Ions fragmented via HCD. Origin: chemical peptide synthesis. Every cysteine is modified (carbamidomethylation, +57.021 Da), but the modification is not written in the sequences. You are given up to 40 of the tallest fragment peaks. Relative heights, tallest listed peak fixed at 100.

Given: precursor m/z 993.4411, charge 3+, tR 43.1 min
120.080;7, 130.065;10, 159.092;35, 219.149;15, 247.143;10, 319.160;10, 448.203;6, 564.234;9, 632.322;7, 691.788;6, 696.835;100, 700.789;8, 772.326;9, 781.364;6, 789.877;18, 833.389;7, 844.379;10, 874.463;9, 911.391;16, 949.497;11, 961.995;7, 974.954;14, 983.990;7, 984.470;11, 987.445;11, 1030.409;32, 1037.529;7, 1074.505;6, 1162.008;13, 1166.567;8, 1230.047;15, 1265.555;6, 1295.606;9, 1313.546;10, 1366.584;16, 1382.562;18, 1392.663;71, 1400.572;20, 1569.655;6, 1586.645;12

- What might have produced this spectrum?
  #1 FVSDAHDEEPWSWPEEYNKALEGDK (confidence 99%)

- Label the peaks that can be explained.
  696.84 [y12²⁺], 1392.66 [y12], 159.09 [W immonium], 1030.41 [b9], 1400.57 [b12], 1382.56 [b12-H2O], 789.88 [y13²⁺], 911.39 [y23³⁺], 1366.58 [y23²⁺], 1230.05 [y20²⁺], 219.15 [a2], 974.95 [y16²⁺], 1586.65 [b13], 987.45 [parent-H2O³⁺], 247.14 [b2], 1313.55 [b11], 319.16 [y3], 1295.61 [y11], 874.46 [y8], 772.33 [b7], 564.23 [b10²⁺], 1166.57 [y10], 700.79 [b12²⁺], 1037.53 [y9], 833.39 [y14²⁺], 632.32 [y6], 120.08 [F immonium], 1265.56 [y21²⁺], 781.36 [y13-NH3²⁺], 448.20 [y4], 691.79 [b12-H2O²⁺]